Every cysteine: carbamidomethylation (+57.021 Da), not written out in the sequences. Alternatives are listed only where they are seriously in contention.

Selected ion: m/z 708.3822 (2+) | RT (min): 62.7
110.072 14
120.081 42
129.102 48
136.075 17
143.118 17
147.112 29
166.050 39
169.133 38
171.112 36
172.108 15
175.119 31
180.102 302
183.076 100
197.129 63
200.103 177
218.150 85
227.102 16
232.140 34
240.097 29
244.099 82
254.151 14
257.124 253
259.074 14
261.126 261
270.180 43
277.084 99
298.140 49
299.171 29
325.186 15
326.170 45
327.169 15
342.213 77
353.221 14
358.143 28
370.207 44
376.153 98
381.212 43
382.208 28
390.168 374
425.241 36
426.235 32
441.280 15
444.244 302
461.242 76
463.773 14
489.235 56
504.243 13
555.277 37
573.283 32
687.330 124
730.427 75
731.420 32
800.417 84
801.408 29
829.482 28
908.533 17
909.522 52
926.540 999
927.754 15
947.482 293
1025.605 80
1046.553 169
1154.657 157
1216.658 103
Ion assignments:
* 147.112 = y1
* 218.150 = y2
* 444.244 = y4
* 573.283 = y5
* 687.330 = y6
* 800.417 = y7
* 947.482 = y8
* 1046.553 = y9
* 1216.658 = y11
* 200.103 = b2
* 257.124 = b3
* 370.207 = b4
* 129.102 = y1-H2O
* 426.235 = y4-H2O
* 555.277 = y5-H2O
* 183.076 = b2-NH3
* 240.097 = b3-NH3
* 172.108 = a2
* 342.213 = a4
* 270.180 = internal GLV
* 298.140 = internal PEA
* 299.171 = internal QGL
* 504.243 = internal FINE
* 120.081 = Imm-F
Ranking:
1. AQGLVFINEPEAK (prob. 0.99)
Mods: none | Formula: C64H102N16O20 | Monoisotopic mass: 1414.7456 Da | Cleavages seen: 10 of 12 | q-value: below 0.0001 | From protein: Glucan-binding protein C (gbpC, Q5R1R6) | Residues: 184-196 | Species: Streptococcus mutans | Order not shown by the fragments: A1-Q2, P10-E11

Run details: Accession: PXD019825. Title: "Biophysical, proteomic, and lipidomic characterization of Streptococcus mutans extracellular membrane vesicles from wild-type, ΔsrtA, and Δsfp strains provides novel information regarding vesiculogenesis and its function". Sample organism: Streptococcus mutans serotype C. Sample details: material: cytoplasmic membrane; medium: Terleckyj defined medium; genotype: srtA deletion. Cleaved with trypsin. The mass spectrometer was Q Exactive HF.